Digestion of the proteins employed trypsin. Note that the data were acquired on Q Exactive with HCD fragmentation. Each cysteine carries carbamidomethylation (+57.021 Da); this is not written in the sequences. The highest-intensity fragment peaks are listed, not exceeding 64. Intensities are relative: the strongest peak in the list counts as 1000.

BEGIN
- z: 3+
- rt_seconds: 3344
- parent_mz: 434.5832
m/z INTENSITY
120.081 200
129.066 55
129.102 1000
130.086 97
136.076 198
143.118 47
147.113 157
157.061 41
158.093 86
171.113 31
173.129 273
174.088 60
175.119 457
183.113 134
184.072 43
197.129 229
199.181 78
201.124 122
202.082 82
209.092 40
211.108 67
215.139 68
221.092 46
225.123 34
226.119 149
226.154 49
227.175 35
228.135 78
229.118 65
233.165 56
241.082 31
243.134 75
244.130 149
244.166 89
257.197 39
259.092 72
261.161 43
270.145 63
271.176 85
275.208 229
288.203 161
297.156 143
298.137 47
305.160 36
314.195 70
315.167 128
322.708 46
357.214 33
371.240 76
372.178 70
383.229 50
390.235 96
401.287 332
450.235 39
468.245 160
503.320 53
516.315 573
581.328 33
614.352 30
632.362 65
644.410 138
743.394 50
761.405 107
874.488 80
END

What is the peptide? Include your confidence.
LNSLIEEIDKK, confident

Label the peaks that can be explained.
129.10 y(1)-H2O | 130.09 y(1)-NH3 | 147.11 y(1) | 211.11 b(2)-NH3 | 228.14 b(2) | 257.20 y(2)-H2O | 275.21 y(2) | 297.16 b(3)-H2O | 298.14 b(3)-NH3 | 315.17 b(3) | 390.24 y(3) | 503.32 y(4) | 614.35 y(5)-H2O | 632.36 y(5) | 743.39 y(6)-H2O | 761.41 y(6) | 874.49 y(7)

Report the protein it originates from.
Uncharacterized protein (TDE_2293, Q73KC5), residues 773 to 783.

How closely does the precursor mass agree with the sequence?
The deviation from the calculated m/z of 434.5819 is +3.0 ppm.

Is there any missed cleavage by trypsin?
1 missed, following K10.

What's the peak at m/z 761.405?
m/z 761.405 corresponds to y(6), i.e. the last 6 residues (EEIDKK), charge 1+.